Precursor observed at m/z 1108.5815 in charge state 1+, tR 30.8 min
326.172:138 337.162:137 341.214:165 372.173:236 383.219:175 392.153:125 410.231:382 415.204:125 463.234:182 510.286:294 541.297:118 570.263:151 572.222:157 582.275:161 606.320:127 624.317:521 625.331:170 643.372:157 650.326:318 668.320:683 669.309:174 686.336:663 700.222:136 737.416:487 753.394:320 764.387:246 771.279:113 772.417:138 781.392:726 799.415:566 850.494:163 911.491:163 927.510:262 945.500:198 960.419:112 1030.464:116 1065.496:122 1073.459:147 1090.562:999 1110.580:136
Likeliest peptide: EEILNSLKY
Confidence: 75%
Other candidates: EEILNSIPPP (confidence 25%)
Neutral mass: 1107.574 Da
Peak labels (top candidate): 341.214 is internal ILN, 372.173 is b3, 510.286 is y4, 582.275 is b5-NH3, 606.320 is y5-H2O, 624.317 is y5, 625.331 is y5 M+1, 668.320 is b6-H2O, 669.309 is b6-NH3, 686.336 is b6, 737.416 is y6, 781.392 is b7-H2O, 799.415 is b7, 850.494 is y7, 927.510 is b8, 1090.562 is parent-H2O

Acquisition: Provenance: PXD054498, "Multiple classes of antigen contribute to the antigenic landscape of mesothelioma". This sample is of Homo sapiens origin. Sample conditions: material: pleural effusion cells; clinical group: epithelioid malignant pleural mesothelioma; extract: HLA class I peptides (W6/32 immunoprecipitation). Digestion: none; peptides measured without protease treatment. Run on Bruker Daltonics timsTOF series.